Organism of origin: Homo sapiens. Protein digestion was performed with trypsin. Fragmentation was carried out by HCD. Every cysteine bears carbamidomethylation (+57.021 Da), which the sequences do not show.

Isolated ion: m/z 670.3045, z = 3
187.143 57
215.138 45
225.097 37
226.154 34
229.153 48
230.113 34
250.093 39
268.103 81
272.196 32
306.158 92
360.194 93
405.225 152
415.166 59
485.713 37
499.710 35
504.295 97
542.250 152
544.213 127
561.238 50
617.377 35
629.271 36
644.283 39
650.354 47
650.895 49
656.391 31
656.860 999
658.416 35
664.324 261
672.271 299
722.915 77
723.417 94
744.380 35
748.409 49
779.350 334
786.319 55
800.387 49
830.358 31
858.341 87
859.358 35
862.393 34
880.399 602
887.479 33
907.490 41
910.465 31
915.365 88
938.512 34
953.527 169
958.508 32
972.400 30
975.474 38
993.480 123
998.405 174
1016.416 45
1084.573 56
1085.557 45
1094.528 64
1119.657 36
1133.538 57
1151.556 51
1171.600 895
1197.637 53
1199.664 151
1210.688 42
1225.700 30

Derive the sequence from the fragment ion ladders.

Charge 3+ and m/z 670.3045 put the neutral mass of the precursor at 2007.892 Da.

y-ion series, C-terminus onward, starting at 19.018 (water plus a proton):
y2 306.158: +287.140 = tentatively M + R, or T + W, order unknown
y3 405.225: +99.067 = V
y4 504.295: +99.070 = V
y5 664.324: +160.029 = C(+57.02)
y6 779.350: +115.026 = D
y7 880.399: +101.049 = T
y8 993.480: +113.081 = L/I
y9 1094.528: +101.048 = T
y10 1151.556: +57.028 = G
Going from the last y ion to the whole peptide (MH+): 857.34 = an unresolved gap

b ions: N-terminus first, starting mass one proton (1.007):
b? 268.103: +267.096 = an unresolved gap
b? 415.166: +147.063 = F
b? 544.213: +129.047 = E
b? 672.271: +128.058 = Q
b? 858.341: +186.070 = W
b? 915.365: +57.024 = G
b? 1016.416: +101.051 = T

From these steps alone: <267.096>FEQWGTLTDCVV<287.140>. L = Leu or Ile.

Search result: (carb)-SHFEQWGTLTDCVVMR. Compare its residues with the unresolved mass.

Gap 267.096 -> (carb)-SH (267.097)
Gap 287.140 -> MR (287.142)
The whole peptide comes to 2007.893 Da, against 2007.892 measured.

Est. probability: 99%
Assigned peaks:
ion	m/z
y2	306.158
y3	405.225
y4	504.295
y5	664.324
y6	779.350
y7	880.399
y8	993.480
y9	1094.528
y10	1151.556
b2	268.103
b3	415.166
b4	544.213
b5	672.271
b6	858.341
b7	915.365
b8	1016.416
y7-H2O	862.393
y8-H2O	975.474
y10-H2O	1133.538
b2-H2O	250.093
b8-H2O	998.405
b8-H2O 2+	499.710
a6	830.358
int(TL-CO)	187.143
int(TL)	215.138